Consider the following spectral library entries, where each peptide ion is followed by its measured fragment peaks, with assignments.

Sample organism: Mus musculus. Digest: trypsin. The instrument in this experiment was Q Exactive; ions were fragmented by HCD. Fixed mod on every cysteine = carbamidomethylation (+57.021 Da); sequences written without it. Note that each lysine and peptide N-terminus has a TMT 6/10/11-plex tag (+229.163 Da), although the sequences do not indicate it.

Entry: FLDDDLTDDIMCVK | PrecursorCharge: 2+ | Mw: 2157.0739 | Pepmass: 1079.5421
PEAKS
- 110.071	6%
- 120.081	4% [Imm-F]
- 133.043	3% [Imm-C(cam)]
- 136.075	2%
- 138.055	7%
- 158.136	2%
- 159.091	2%
- 168.065	2%
- 173.149	6%
- 175.119	3%
- 176.159	8%
- 183.149	3%
- 186.153	4%
- 188.159	7%
- 201.123	2%
- 204.087	3%
- 211.144	2%
- 227.102	2%
- 229.166	3%
- 230.170	100% [whole tag]
- 248.180	7%
- 332.108	4% [int(TDD)]
- 344.144	2% [int(LDD)]
- 349.243	16% [a1]
- 376.275	43% [y1]
- 377.238	35% [b1]
- 445.192	3% [int(DDLT)]
- 459.171	2% [int(LDDD)]
- 462.327	5% [a2]
- 475.343	16% [y2]
- 490.322	14% [b2]
- 507.349	2%
- 605.348	31% [b3]
- 635.374	22% [y3]
- 648.393	2%
- 720.375	24% [b4]
- 763.418	3%
- 766.414	18% [y4]
- 835.402	42% [b5]
- 879.497	17% [y5]
- 948.485	10% [b6]
- 994.524	13% [y6]
- 1015.565	2%
- 1031.521	2% [b7-H2O]
- 1049.535	4% [b7]
- 1070.533	3% [precursor-H2O++]
- 1109.552	5% [y7]
- 1164.560	12% [b8]
- 1210.598	6% [y8]
- 1261.573	3% [b9-H2O]
- 1279.586	30% [b9]
- 1323.685	8% [y9]
- 1392.671	8% [b10]
- 1438.710	6% [y10]
- 1523.712	6% [b11]
- 1553.737	5% [y11]
- 1592.727	3%
- 1655.745	2% [a12]
- 1668.765	3% [y12]
- 1683.745	3% [b12]
- 1982.941	2%
- 1999.951	2%
- 2000.956	6%
- 2003.958	4%
END
Confidence: near certain

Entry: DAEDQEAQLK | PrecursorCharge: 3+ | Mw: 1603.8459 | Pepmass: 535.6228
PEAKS
- 101.071	27% [Imm-Q]
- 102.055	45% [Imm-E]
- 110.071	5%
- 120.081	8%
- 133.061	12%
- 155.081	4%
- 173.149	3%
- 175.119	3%
- 183.076	9%
- 196.144	3%
- 197.128	12%
- 200.103	11% [int(AQ)]
- 226.082	5%
- 227.066	4%
- 230.170	49% [whole tag]
- 236.663	3%
- 241.082	15%
- 244.092	10% [int(DQ)]
- 248.180	8%
- 258.109	5% [int(QE)]
- 273.141	4%
- 300.207	12%
- 330.655	8%
- 336.702	5%
- 345.197	18% [b1]
- 350.699	3%
- 356.108	5%
- 375.273	3%
- 376.275	100% [y1]
- 388.239	7% [a2]
- 415.228	3%
- 416.234	30% [b2]
- 459.205	3%
- 483.277	5%
- 483.607	10%
- 489.359	63% [y2]
- 491.302	6%
- 517.281	7% [a3]
- 527.363	6%
- 545.276	52% [b3]
- 554.324	3%
- 562.308	3%
- 562.339	4%
- 588.317	6%
- 599.408	5% [y3-H2O]
- 600.391	23% [y3-NH3]
- 617.417	25% [y3]
- 642.292	8% [b4-H2O]
- 659.309	3%
- 660.302	70% [b4]
- 661.029	5%
- 661.691	5%
- 671.428	3% [y4-NH3]
- 677.329	19%
- 683.369	4%
- 688.454	16% [y4]
- 724.909	3%
- 760.366	9% [a5]
- 770.352	3% [b5-H2O]
- 788.361	40% [b5]
- 889.409	8% [a6]
- 900.377	3% [b6-NH3]
- 917.404	19% [b6]
- 988.441	7% [b7]
END
Confidence: near certain

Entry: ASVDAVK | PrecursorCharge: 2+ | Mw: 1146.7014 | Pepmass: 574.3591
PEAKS
- 101.071	4%
- 102.055	5%
- 110.071	23%
- 112.087	6%
- 115.087	5%
- 116.071	4%
- 120.081	15%
- 133.043	5%
- 136.075	4%
- 138.055	9%
- 155.081	4%
- 158.092	8%
- 173.149	9%
- 175.086	6%
- 175.119	25%
- 176.159	7%
- 186.153	7%
- 188.159	7%
- 199.180	5%
- 204.087	4%
- 226.118	4%
- 230.170	100% [whole tag]
- 248.180	15%
- 255.145	9%
- 273.212	11% [a1]
- 288.203	6%
- 301.207	15% [b1]
- 312.166	8%
- 345.196	4%
- 376.275	51% [y1]
- 384.245	5%
- 388.238	15% [b2]
- 392.222	5%
- 416.233	8%
- 459.313	6% [a3]
- 475.343	8% [y2]
- 487.307	7% [b3]
- 491.302	4%
- 504.333	5%
- 531.331	11%
- 546.380	28% [y3]
- 557.309	5%
- 566.384	5%
- 594.379	7%
- 602.334	34% [b4]
- 643.361	4%
- 651.401	11%
- 661.398	8%
- 673.370	17% [b5]
- 732.377	4%
- 744.445	4% [a6]
- 764.441	4%
- 772.438	10% [b6]
- 791.494	4%
- 819.493	4%
- 821.458	4%
- 847.506	12% [y6]
- 876.515	6%
- 918.515	16%
- 975.537	5%
- 989.577	12%
- 990.567	27%
- 992.569	21%
- 1030.604	4%
END
Confidence: near certain

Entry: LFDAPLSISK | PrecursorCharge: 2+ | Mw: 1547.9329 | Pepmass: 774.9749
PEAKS
- 102.055	2%
- 110.071	4%
- 120.081	7% [Imm-F]
- 136.075	5%
- 159.091	5%
- 169.097	2% [int(AP)]
- 169.133	4%
- 173.055	2%
- 173.149	7%
- 175.118	2%
- 175.156	3%
- 176.159	5%
- 183.149	4% [int(PL-CO)]
- 186.153	5%
- 188.159	6%
- 197.128	3%
- 211.144	3% [int(PL)]
- 227.102	3%
- 229.166	2%
- 230.170	100% [whole tag]
- 248.180	12%
- 263.102	2% [int(FD)]
- 280.165	5% [int(PLS-H2O)]
- 298.175	5% [int(PLS)]
- 313.243	2%
- 315.259	25% [a1]
- 341.145	2%
- 343.254	34% [b1]
- 369.213	2% [int(APLS)]
- 376.275	21% [y1]
- 393.248	2%
- 445.297	2% [y2-H2O]
- 462.329	4% [a2]
- 463.307	27% [y2]
- 490.322	12% [b2]
- 507.349	3%
- 533.364	3%
- 576.391	10% [y3]
- 605.349	90% [b3]
- 615.332	2%
- 648.391	4% [a4]
- 663.423	19% [y4]
- 669.376	2%
- 676.385	24% [b4]
- 719.440	2%
- 765.968	2% [precursor-H2O++]
- 858.524	3% [a6]
- 873.559	33% [y6]
- 886.521	6% [b6]
- 944.596	26% [y7]
- 945.553	2% [a7]
- 955.543	5% [b7-H2O]
- 973.554	9% [b7]
- 1059.624	6% [y8]
- 1068.628	2% [b8-H2O]
- 1086.637	3% [b8]
- 1173.667	2% [b9]
- 1191.682	2%
- 1206.692	8% [y9]
- 1319.777	3%
- 1390.815	4%
- 1391.812	7%
- 1393.825	5%
- 1394.821	7%
END
Confidence: near certain

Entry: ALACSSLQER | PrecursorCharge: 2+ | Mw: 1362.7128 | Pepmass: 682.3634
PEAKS
- 101.071	5% [Imm-Q]
- 110.071	3%
- 112.087	5% [Imm-R-NH3]
- 115.087	2%
- 116.071	4%
- 133.043	3% [Imm-C(cam)]
- 158.092	9% [y1-NH3]
- 173.149	6%
- 175.119	36% [y1]
- 175.156	3%
- 176.159	6%
- 186.153	4%
- 188.159	6%
- 230.170	100% [whole tag]
- 237.123	4%
- 248.180	3%
- 265.118	3%
- 269.124	3%
- 273.212	13% [a1]
- 287.134	3% [y2-NH3]
- 301.207	25% [b1]
- 304.161	3% [y2]
- 312.189	3%
- 315.259	37%
- 343.254	48%
- 380.156	3%
- 386.296	5% [a2]
- 397.182	4%
- 398.166	3%
- 400.275	7%
- 400.311	3%
- 401.209	3%
- 414.291	13% [b2]
- 415.193	3% [y3-NH3]
- 416.306	4%
- 426.291	3%
- 444.301	27%
- 485.328	12% [b3]
- 579.369	4%
- 589.353	3%
- 607.365	5%
- 617.308	4%
- 617.363	3% [a4]
- 645.358	7% [b4]
- 673.358	3% [precursor-H2O++]
- 714.380	3% [b5-H2O]
- 719.366	4% [y6]
- 732.390	7% [b5]
- 791.427	4% [a6]
- 801.411	9% [b6-H2O]
- 819.421	17% [b6]
- 879.397	7% [y7]
- 904.511	3% [a7]
- 914.497	4% [b7-H2O]
- 932.504	7% [b7]
- 950.433	13% [y8]
- 1060.564	4% [b8]
- 1063.518	13% [y9]
- 1134.555	9%
- 1189.591	4%
- 1191.579	3%
- 1205.592	11%
- 1206.592	21%
- 1208.603	20%
END
Confidence: near certain

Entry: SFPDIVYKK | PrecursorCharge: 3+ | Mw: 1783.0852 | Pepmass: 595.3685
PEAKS
- 110.071	12%
- 120.081	19% [Imm-F]
- 136.075	8% [Imm-Y]
- 155.125	4%
- 156.123	3%
- 158.136	4%
- 173.149	9%
- 175.119	4%
- 175.156	6%
- 176.159	7%
- 186.153	5%
- 188.159	10%
- 213.086	10% [int(PD)]
- 229.166	3%
- 230.170	100% [whole tag]
- 248.180	13%
- 289.207	12% [a1]
- 315.258	4%
- 317.202	39% [b1]
- 326.170	8% [int(PDI)]
- 343.254	6%
- 360.155	4% [int(FPD)]
- 367.270	4% [y2++]
- 376.275	29% [y1]
- 436.275	20% [a2]
- 446.260	4% [b2-H2O]
- 448.801	10% [y3++]
- 464.270	29% [b2]
- 498.335	8% [y4++]
- 554.877	39% [y5++]
- 576.406	4%
- 612.390	4% [y6++]
- 660.917	33% [y7++]
- 676.349	48% [b4]
- 704.911	3% [b8++]
- 713.919	5%
- 733.532	8% [y2]
- 734.452	10% [y8++]
- 739.468	6%
- 742.476	4%
- 777.968	9%
- 789.433	13% [b5]
- 804.976	4%
- 813.484	17%
- 813.986	36%
- 838.536	3%
- 846.473	4%
- 847.472	5%
- 888.501	9% [b6]
- 896.595	14% [y3]
- 950.618	3%
- 951.622	7%
- 995.664	7% [y4]
- 1018.615	3%
- 1051.560	3% [b7]
- 1162.701	5%
- 1163.703	9%
- 1166.712	5%
- 1320.827	4% [y7]
- 1467.841	4%
- 1469.835	10%
- 1471.836	5%
- 1473.857	5%
- 1475.851	5%
END
Confidence: near certain